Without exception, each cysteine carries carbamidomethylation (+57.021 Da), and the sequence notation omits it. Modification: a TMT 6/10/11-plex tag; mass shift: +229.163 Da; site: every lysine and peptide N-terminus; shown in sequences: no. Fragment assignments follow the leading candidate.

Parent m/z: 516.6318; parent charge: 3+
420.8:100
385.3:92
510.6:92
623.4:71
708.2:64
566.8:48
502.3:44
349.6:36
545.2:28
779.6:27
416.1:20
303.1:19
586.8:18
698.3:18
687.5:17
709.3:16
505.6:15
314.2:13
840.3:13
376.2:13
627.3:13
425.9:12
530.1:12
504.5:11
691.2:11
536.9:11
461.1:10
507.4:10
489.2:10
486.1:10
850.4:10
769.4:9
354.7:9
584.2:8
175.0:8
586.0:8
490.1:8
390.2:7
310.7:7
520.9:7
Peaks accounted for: 175.0 (y1+), 303.1 (y2+), 416.1 (y3+), 545.2 (y4+), 708.2 (y5+), 354.7 (y5++), 390.2 (y6++), 850.4 (y7+), 425.9 (y7++), 461.1 (y8++), 627.3 (b4+), 314.2 (b4++), 698.3 (b5+), 349.6 (b5++), 769.4 (b6+), 385.3 (b6++), 840.3 (b7+), 420.8 (b7++), 502.3 (b8++), 566.8 (b9++), 623.4 (b10++), 687.5 (b11++), 691.2 (y5-NH3+), 376.2 (b6-H2O++), 510.6 (p-H2O+++), 709.3 (y5+ isotope)
Leading candidate: GQVLAAAYELQR
Match probability: 99%
Alternatives: none close
Modifications: only the fixed ones; Precursor mass error: +4.2 ppm; Matched intensity: 83%; Observed mass: 1546.874 Da; Order taken from the database: G1-L4

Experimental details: Organisms in this study: Homo sapiens and Mus musculus. Experimental condition: material: hippocampus; tmt channels: Ubqln2 knockout and wild type littermates mixed; method: TMT10-plex SPS-MS3, Orbitrap Fusion; fraction: 11. For digestion, trypsin was used. Fragmentation: CID. Fragment m/z values are accurate only to about 0.5.